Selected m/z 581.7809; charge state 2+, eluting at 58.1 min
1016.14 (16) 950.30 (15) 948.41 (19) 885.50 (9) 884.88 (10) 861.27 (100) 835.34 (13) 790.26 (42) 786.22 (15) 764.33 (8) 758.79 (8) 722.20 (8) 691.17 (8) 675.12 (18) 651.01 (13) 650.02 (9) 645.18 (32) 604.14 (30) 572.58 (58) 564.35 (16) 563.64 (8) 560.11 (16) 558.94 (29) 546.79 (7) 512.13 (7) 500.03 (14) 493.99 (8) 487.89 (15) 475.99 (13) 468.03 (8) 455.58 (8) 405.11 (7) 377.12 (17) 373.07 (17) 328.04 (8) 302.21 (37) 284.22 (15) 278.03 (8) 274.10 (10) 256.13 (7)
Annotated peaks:
278.03: y2
377.12: y3
475.99: y4
604.14: y6
675.12: y7
790.26: y8
861.27: y9
373.07: b3
487.89: b4
558.94: b5
786.22: b8
1016.14: b10
274.10: a2 or y5^2
302.21: b2 or y6^2
572.58: precursor-H2O^2
Leading candidate: DWADAGAVVMK
Confidence in the match: very strong, 99%
Alternatives: nothing close
Mods: none
Theoretical neutral mass: 1161.5488 Da
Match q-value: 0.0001

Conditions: Digested with trypsin. The instrument in this experiment was Orbitrap Fusion Lumos; ions were fragmented by CID. Fragments were measured at unit resolution, so match them within 0.5 m/z.